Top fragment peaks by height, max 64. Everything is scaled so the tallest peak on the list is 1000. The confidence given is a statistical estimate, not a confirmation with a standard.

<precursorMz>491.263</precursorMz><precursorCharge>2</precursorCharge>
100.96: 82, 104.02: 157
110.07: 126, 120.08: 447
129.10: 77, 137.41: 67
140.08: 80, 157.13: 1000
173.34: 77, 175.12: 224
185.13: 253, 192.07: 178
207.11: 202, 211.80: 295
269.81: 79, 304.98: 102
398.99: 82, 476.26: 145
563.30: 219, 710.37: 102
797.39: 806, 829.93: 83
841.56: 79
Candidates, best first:
  ALSFSGMIR (confidence 0.99)
Mods: none | Calculated mass: 980.5113 Da | Intensity explained: 64% | Bonds covered: 5 of 8 | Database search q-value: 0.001 | Protein: Surfactin synthase subunit 2 (srfAB, Q04747) | Location: 3502-3510 | Protein's organism: Bacillus subtilis | Residues the ladder does not order: A1-L2, G6-I8
Peak assignments: imm. F (120.08); a2 (157.13); y1 (175.12); b2 (185.13); y4 (476.26); y5 (563.30); y6 (710.37); y7 (797.39)

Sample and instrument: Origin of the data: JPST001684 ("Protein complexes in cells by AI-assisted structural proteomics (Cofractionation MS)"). Derived from Bacillus subtilis subsp. subtilis str. 168. Sample details: strain: 168. Proteolysis was carried out with trypsin. Data were collected on Q Exactive.